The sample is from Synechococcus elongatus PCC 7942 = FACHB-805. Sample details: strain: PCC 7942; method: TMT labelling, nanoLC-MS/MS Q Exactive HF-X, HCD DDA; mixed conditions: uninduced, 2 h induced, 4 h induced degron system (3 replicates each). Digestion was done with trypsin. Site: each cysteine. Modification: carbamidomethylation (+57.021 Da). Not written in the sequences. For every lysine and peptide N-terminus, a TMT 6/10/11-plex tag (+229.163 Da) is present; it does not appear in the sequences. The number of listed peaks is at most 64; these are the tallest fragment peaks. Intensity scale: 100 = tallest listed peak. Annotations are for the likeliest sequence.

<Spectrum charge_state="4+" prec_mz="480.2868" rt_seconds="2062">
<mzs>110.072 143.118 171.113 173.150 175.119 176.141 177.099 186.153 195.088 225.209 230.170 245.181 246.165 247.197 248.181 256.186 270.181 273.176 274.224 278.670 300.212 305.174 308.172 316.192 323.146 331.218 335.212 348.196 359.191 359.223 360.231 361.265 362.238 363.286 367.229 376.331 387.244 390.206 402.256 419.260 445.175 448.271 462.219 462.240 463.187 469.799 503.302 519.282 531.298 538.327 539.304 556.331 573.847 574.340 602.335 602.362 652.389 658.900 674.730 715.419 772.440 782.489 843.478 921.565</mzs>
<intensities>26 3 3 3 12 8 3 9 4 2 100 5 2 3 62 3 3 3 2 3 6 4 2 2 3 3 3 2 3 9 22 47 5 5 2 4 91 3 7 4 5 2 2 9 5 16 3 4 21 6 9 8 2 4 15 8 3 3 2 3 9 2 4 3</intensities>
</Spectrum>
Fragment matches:
175.119,y(1)
556.331,y(4)
278.670,y(4)^2+
335.212,y(5)^2+
469.799,y(8)^2+
538.327,y(9)^2+
359.223,y(9)^3+
573.847,y(10)^2+
602.362,y(11)^2+
658.900,y(12)^2+
331.218,b(1)
402.256,b(2)
531.298,b(3)
602.335,b(4)
715.419,b(5)
772.440,b(6)
843.478,b(7)
519.282,b(9)^2+
539.304,y(4)-17
652.389,y(5)-17
921.565,y(8)-17
503.302,a(3)
574.340,a(4)
270.181,internal-GLV
308.172,internal-HGL
323.146,internal-GAHG
110.072,H immonium
230.170,intact tag
Candidates, best first:
  TAEALGAHGLVIPQRR, 0.99
Modified residues: only the fixed ones
Monoisotopic mass: 1917.1111 Da
Mass error: +3.6 ppm
Explained intensity: 46%
Bonds covered: 12 of 15
From protein: RNA methyltransferase TrmH, group 3 (Synpcc7942_2119, Q31LC0)
Protein's organism: Synechococcus elongatus